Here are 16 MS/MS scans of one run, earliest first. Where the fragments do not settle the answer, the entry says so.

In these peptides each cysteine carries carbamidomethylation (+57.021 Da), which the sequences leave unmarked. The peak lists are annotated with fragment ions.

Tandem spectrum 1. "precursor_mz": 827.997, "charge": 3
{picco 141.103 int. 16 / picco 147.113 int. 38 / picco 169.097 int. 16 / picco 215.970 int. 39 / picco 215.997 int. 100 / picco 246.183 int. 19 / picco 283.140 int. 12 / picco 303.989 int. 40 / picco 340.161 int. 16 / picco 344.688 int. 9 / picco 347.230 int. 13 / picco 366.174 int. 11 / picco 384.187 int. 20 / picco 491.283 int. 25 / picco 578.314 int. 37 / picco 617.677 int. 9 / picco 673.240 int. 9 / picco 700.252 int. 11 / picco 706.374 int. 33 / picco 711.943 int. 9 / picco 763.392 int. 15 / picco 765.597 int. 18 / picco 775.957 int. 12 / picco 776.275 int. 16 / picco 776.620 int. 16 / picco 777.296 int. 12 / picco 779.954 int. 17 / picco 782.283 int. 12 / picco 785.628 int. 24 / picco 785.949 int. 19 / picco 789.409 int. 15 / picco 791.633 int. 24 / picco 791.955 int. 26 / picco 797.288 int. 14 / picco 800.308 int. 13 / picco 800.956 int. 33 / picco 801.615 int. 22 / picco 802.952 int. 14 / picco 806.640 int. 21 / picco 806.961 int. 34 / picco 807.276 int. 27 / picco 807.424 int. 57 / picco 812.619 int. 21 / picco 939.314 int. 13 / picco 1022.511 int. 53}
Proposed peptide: unassigned

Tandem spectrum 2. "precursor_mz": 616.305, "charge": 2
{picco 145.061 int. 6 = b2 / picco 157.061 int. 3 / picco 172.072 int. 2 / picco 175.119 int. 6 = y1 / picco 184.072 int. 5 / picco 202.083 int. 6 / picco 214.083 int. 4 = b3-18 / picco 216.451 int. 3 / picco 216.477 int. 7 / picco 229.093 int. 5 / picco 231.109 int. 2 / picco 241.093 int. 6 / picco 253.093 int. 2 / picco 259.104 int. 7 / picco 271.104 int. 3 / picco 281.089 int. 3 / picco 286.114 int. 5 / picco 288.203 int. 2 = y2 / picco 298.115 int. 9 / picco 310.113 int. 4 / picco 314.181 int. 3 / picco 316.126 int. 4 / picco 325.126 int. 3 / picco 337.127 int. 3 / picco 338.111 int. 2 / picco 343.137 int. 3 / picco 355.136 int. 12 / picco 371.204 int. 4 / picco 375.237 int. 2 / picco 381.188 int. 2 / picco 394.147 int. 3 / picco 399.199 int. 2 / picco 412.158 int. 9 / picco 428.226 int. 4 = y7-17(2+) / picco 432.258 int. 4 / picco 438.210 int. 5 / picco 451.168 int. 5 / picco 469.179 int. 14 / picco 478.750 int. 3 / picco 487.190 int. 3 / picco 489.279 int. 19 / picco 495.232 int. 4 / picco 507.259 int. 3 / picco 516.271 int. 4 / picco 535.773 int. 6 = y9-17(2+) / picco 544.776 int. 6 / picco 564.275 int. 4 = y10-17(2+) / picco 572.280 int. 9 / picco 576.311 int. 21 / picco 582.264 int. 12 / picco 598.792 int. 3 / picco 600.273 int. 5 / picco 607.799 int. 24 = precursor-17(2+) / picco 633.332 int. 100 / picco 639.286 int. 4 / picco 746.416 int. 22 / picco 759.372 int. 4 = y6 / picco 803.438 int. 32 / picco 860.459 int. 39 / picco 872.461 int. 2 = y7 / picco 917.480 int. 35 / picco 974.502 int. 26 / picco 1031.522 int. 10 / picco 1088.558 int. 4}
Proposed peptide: SGSQLNENNIR 0.55

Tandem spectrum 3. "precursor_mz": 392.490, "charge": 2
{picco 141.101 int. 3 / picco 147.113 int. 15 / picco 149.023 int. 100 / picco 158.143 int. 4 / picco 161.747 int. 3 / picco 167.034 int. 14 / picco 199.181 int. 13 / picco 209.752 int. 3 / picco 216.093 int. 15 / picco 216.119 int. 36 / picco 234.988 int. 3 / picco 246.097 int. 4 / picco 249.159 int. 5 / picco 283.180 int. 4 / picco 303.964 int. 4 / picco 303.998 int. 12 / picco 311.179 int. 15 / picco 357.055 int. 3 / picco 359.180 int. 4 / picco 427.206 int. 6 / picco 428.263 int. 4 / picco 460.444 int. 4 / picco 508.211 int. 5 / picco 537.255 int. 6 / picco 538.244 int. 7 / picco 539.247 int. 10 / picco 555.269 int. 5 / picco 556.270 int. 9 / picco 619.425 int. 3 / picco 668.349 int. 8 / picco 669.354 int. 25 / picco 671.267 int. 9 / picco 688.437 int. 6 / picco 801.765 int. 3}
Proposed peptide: no peptide assigned

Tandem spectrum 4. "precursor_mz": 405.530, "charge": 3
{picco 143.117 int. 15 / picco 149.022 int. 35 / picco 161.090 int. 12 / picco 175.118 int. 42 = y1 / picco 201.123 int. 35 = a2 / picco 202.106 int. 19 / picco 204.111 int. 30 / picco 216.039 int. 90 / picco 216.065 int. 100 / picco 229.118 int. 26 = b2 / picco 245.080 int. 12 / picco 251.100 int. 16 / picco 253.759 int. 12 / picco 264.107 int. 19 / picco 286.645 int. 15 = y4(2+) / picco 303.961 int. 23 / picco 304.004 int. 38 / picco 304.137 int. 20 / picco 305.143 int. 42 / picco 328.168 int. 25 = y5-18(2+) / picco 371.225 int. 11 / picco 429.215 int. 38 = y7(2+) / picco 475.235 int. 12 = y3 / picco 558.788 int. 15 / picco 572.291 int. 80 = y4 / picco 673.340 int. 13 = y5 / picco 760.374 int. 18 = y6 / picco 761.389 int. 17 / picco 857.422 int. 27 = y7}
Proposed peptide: IDEPSTPYHR 0.95

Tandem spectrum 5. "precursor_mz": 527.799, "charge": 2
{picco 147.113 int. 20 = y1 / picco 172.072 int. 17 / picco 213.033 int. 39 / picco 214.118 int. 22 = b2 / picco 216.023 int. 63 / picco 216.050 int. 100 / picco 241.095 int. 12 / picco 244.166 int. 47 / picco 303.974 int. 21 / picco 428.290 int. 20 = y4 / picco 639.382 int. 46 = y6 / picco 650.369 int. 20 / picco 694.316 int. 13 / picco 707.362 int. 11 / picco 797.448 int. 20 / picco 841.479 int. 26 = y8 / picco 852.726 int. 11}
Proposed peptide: VNTTPNPLAK 0.85

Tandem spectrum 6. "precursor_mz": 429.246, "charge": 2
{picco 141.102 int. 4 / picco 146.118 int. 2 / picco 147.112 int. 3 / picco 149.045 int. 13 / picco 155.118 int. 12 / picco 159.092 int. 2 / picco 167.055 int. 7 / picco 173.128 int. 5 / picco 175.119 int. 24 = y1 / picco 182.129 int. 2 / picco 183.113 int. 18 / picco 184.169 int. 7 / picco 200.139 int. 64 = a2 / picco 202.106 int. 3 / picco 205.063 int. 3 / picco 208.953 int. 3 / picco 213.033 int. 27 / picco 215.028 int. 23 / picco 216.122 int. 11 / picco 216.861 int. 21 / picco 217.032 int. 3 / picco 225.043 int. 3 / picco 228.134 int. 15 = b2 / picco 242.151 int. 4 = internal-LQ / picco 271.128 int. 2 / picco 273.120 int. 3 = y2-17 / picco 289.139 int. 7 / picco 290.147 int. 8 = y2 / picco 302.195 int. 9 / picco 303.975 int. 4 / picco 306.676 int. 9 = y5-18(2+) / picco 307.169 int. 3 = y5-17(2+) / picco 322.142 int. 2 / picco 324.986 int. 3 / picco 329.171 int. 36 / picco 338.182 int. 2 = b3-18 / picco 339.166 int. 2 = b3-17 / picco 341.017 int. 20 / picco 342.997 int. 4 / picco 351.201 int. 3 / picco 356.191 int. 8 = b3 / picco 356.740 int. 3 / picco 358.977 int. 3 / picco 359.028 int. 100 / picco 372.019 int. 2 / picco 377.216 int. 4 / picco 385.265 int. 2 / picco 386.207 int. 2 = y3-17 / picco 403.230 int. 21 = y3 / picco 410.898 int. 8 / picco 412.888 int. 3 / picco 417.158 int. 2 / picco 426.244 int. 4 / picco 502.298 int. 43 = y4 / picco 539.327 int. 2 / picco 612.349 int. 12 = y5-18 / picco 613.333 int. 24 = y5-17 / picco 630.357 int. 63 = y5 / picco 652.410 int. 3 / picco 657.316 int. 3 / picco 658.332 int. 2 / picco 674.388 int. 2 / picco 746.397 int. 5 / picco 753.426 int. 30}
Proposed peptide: NLQVIDR 0.90

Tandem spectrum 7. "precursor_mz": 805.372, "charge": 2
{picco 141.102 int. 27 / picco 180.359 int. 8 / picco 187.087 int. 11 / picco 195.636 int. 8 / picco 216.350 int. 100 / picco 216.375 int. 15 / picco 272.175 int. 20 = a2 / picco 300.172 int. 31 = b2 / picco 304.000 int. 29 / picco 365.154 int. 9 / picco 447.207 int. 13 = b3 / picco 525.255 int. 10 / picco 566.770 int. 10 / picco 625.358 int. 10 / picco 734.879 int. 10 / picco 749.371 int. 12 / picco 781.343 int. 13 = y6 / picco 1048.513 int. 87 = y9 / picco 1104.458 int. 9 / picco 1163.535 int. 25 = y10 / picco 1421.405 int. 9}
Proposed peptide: LWM[Oxidation]DPGIQEAYDR 0.75

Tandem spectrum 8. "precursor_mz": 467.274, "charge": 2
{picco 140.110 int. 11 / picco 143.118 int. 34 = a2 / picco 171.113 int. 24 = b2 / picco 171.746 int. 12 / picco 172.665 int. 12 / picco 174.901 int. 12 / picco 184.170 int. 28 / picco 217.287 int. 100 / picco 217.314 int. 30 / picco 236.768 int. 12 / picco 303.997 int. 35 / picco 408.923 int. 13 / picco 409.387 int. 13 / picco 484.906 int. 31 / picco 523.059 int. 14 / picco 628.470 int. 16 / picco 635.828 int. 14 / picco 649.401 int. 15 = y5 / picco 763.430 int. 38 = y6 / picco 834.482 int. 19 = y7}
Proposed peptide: VANFLELK 0.80

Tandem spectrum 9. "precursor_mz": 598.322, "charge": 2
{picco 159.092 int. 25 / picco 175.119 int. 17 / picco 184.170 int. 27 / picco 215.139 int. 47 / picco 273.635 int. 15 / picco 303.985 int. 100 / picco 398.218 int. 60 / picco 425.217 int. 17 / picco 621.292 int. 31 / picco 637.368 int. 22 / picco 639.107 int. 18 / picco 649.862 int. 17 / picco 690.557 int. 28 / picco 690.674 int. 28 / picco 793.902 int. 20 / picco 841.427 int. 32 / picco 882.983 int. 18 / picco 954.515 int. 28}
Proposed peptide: unassigned

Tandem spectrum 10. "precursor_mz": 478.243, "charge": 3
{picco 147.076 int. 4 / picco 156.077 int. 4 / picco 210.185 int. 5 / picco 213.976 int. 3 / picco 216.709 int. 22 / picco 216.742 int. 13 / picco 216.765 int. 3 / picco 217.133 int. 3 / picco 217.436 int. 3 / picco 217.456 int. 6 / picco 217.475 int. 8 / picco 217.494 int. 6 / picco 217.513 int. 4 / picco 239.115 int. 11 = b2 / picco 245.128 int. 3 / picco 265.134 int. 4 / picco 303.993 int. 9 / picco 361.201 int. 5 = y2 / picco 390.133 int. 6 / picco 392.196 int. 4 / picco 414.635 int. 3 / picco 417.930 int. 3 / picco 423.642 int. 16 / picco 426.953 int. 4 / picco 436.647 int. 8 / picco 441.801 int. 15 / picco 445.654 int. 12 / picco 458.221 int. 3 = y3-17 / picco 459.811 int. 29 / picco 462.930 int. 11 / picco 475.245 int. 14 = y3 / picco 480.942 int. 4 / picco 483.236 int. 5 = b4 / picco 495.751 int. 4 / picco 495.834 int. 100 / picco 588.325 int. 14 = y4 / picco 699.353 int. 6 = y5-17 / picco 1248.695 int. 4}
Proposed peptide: THPFFSQLNWR 0.90

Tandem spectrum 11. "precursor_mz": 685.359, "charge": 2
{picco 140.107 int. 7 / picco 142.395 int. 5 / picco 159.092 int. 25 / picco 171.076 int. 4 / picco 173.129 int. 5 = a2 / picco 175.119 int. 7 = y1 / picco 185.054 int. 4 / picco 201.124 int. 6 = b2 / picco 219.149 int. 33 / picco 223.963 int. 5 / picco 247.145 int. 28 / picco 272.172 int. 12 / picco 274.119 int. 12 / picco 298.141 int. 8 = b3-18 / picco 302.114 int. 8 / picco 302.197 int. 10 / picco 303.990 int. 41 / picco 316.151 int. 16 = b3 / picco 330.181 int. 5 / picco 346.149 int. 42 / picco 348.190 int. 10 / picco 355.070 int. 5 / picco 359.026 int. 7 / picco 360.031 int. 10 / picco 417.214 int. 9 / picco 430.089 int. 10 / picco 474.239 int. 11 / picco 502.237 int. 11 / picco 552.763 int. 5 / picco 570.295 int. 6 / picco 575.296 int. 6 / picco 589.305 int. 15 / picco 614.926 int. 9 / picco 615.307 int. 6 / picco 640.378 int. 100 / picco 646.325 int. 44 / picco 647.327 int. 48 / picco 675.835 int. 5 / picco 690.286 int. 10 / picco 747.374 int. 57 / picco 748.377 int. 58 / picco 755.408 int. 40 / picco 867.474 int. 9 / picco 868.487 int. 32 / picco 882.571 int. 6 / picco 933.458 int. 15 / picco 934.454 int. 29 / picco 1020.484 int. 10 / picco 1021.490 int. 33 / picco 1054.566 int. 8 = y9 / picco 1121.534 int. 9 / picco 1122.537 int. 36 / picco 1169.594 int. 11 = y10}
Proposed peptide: VTDFALAYSVQR 0.45
Another precursor seems to contribute: VFTSWTGGGAAASR/2 at m/z 684.34, with b2 247.15, b3 348.19, y7 589.31, y8 646.33, y9 747.37, y10 933.46, y11 1020.48, y12 1121.53

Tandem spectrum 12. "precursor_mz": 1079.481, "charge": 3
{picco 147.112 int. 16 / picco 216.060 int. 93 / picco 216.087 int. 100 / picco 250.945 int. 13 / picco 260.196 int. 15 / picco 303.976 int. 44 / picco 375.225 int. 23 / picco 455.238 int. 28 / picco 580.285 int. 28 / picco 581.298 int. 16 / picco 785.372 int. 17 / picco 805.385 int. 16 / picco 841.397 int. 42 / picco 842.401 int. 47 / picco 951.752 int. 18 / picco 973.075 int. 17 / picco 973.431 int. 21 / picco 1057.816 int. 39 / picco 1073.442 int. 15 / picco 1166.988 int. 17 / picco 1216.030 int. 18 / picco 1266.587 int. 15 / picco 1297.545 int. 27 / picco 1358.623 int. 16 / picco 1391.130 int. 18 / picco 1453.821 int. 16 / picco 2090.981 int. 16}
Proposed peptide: unknown

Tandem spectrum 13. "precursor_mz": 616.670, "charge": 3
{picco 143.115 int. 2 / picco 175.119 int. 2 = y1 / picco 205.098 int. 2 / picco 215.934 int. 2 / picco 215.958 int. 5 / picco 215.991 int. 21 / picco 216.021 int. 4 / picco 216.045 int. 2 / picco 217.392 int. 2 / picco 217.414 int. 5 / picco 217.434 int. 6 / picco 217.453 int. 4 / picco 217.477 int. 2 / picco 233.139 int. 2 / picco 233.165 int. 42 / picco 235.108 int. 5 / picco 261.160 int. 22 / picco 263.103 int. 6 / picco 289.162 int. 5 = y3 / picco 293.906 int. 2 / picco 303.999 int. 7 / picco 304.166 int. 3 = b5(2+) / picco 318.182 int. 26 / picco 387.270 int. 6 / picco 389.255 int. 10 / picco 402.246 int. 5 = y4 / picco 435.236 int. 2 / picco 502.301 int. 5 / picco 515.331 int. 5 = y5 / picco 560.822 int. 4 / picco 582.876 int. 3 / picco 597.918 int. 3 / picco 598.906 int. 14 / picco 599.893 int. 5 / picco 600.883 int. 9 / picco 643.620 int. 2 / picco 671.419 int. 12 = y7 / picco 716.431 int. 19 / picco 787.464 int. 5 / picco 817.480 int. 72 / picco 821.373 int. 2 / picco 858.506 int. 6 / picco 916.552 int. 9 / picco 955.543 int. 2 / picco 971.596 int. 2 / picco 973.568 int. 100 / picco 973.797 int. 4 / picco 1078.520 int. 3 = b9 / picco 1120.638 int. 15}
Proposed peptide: EQVLHDLENVGVILGGR 0.80
Another precursor seems to contribute: IFGVTTLDIVR/2 at m/z 617.36, with b2 261.16, b3 318.18, y3 387.27, y4 502.30, y6 716.43, y7 817.48, y8 916.55, y9 973.57, y10 1120.64

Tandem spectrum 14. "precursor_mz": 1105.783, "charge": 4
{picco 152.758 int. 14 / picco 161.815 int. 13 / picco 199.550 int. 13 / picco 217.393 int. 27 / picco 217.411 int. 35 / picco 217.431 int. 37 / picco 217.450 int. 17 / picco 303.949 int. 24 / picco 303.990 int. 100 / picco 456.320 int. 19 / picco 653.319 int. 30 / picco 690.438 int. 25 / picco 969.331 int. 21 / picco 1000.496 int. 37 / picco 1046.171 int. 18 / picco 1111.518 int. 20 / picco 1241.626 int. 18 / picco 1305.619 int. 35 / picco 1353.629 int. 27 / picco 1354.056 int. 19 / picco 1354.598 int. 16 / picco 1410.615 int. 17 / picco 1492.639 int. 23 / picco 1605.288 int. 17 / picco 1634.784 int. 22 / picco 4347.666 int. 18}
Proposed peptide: not identified

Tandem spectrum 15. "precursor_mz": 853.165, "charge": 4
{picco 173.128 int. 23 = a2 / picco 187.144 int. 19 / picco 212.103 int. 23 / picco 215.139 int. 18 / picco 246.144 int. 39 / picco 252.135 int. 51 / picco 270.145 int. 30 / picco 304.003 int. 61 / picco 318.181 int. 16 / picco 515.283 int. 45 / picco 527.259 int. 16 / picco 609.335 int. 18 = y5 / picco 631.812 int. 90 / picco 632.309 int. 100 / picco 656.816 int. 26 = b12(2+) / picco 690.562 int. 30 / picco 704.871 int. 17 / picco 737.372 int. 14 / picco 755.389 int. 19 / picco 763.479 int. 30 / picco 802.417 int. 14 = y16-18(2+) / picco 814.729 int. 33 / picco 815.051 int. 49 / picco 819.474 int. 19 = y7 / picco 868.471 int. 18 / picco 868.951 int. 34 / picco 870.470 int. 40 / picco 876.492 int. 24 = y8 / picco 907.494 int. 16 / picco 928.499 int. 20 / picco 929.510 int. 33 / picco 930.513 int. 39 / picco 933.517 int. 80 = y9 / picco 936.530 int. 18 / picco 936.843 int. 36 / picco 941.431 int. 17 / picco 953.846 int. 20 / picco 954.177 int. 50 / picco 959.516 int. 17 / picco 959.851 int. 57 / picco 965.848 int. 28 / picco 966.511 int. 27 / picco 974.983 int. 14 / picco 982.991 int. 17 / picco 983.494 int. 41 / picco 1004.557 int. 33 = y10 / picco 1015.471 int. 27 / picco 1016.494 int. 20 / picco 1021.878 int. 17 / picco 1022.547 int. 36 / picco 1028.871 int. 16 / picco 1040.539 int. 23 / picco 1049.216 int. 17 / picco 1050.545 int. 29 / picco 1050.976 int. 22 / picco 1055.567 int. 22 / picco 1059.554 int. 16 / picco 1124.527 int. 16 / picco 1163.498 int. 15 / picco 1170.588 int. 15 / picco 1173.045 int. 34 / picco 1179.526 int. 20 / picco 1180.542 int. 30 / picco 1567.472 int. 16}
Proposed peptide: SILNNGHSFQVDFVDDDNSSTLAGGPITGIYR 0.60

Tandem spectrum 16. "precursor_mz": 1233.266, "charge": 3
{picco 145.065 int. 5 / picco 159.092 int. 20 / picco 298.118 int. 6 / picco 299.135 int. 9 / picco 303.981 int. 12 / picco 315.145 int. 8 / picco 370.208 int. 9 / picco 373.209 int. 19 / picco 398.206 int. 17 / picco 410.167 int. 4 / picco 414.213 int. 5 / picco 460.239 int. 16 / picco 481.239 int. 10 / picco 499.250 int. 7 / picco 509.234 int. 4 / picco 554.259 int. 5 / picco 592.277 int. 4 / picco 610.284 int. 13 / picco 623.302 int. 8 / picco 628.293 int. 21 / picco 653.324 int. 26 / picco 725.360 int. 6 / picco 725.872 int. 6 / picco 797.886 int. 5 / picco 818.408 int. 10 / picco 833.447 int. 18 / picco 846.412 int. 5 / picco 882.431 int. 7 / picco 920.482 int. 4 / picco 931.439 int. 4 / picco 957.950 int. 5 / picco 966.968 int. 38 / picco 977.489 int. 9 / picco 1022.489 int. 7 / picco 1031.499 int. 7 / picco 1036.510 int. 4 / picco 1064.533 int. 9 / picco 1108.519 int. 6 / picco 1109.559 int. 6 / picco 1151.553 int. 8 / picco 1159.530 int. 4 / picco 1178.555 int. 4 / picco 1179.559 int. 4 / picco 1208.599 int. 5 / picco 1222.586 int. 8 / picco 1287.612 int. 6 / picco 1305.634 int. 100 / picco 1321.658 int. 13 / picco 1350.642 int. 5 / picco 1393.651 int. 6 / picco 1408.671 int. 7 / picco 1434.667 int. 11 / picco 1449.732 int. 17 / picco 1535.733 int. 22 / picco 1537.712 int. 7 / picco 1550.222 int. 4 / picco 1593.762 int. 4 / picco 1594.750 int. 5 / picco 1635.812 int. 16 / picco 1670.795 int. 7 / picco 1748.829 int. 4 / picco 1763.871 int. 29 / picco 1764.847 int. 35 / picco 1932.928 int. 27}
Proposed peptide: not identified

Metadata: Species: Danio rerio. Sample details: material: photoreceptor outer segments (retina); genotype: wild type sibling; time: adult, 5 months; extract: sucrose gradient enriched outer segments. Digestion: trypsin. Mass spectrometer Q Exactive HF, fragmentation HCD.